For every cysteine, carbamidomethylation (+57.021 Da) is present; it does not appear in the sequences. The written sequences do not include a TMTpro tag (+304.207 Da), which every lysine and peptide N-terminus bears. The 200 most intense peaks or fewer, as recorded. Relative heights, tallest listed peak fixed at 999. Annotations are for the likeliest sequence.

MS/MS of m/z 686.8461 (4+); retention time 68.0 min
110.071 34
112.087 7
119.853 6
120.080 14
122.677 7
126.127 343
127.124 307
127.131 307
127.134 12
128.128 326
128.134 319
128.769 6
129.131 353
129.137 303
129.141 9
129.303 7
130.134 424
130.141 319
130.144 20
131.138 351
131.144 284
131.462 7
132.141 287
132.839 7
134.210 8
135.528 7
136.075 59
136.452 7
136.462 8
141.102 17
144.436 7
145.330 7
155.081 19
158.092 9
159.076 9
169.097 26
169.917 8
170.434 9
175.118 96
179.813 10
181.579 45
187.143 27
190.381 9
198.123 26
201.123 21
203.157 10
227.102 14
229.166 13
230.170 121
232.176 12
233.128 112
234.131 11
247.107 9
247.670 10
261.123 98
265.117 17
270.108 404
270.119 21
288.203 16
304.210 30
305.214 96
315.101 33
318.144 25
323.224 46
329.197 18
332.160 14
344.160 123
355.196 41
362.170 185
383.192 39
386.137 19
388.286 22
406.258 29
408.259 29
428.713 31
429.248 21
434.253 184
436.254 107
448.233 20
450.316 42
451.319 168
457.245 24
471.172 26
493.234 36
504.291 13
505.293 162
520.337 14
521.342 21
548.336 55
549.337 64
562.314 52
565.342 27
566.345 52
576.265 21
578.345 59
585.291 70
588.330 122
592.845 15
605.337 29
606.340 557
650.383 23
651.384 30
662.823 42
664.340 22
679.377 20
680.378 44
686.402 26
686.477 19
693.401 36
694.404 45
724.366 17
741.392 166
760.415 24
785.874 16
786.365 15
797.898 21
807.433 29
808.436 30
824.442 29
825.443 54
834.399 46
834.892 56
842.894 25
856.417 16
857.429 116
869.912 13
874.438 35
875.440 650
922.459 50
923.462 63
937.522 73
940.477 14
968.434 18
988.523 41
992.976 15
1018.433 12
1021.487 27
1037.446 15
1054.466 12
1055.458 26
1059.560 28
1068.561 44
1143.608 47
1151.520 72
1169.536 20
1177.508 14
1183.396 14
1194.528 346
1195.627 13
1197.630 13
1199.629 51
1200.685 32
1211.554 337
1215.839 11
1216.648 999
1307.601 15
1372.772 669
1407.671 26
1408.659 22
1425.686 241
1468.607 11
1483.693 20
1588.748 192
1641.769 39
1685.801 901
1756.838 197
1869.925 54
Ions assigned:
* 175.118 = y(1)+ +R
* 288.203 = y(2)+ +I
* 448.233 = y(3)+ +C
* 585.291 = y(4)+ +H
* 741.392 = y(5)+ +R
* 856.417 = y(6)+ +D
* 428.713 = y(6)++
* 493.234 = y(7)++ +E
* 1211.554 = y(9)+ +PE
* 662.823 = y(10)++ +I
* 1425.686 = y(11)+ +T
* 1588.748 = y(12)+ +Y
* 1685.801 = y(13)+ +P
* 1756.838 = y(14)+ +A
* 1869.925 = y(15)+ +I
* 992.976 = y(16)++ +D
* 1021.487 = y(17)++ +G
* 434.253 = b(1)+ +E
* 505.293 = b(2)+ +A
* 606.340 = b(3)+ +T
* 760.415 = b(5)+ +PG
* 875.440 = b(6)+ +D
* 988.523 = b(7)+ +I
* 1059.560 = b(8)+ +A
* 158.092 = y(1)-NH3+
* 724.366 = y(5)-NH3+
* 968.434 = y(7)-NH3+
* 1194.528 = y(9)-NH3+
* 1307.601 = y(10)-NH3+
* 1407.671 = y(11)-H2O+
* 785.874 = y(12)-H2O++
* 786.365 = y(12)-NH3++
* 834.399 = y(13)-H2O++
* 834.892 = y(13)-NH3++
* 869.912 = y(14)-H2O++
* 588.330 = b(3)-H2O+
* 406.258 = a(1)+
* 578.345 = a(3)+
* 141.102 = internal AP-CO
* 155.081 = internal PG
* 169.097 = internal AP
* 227.102 = internal PE
* 233.128 = internal PY-CO
* 247.107 = internal YT-H2O
* 261.123 = internal PY
* 265.117 = internal YT
* 270.108 = internal PGD
* 332.160 = internal APY
* 344.160 = internal PYT-H2O
* 362.170 = internal PYT
* 383.192 = internal PGDI
* 471.172 = internal PEED
* 110.071 = Imm-H
* 112.087 = Imm-R-NH3
* 136.075 = Imm-Y
* 305.214 = whole tag
* 126.127 = reporter ion
* 127.124 = reporter ion
* 127.131 = reporter ion
* 127.134 = reporter ion
* 128.128 = reporter ion
* 128.134 = reporter ion
* 129.131 = reporter ion
* 129.137 = reporter ion
* 129.141 = reporter ion
* 130.134 = reporter ion
* 130.141 = reporter ion
* 130.144 = reporter ion
* 131.138 = reporter ion
* 131.144 = reporter ion
* 132.141 = reporter ion
* 234.131 = internal PY-CO iso1
Candidate sequences:
1) EATPGDIAPYTIPEEDRHCIR	99%
Theoretical neutral mass: 2743.3560 Da | Share of listed intensity explained: 70% | Bond coverage: 19 of 20 | Source protein: Importin-7 (Ipo7, Q9EPL8) | Protein positions: 72-92 | Species: Mus musculus | Neutral mass: 2743.355 Da | Residues whose order the peaks leave open: P13-E14

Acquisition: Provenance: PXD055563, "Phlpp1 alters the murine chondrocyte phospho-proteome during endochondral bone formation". The sample under study is from Mus musculus. Experimental condition: material: chondrocytes; extract: total protein (unenriched); fraction: 12. Protein digestion was performed with trypsin. Acquired on Orbitrap Fusion Lumos.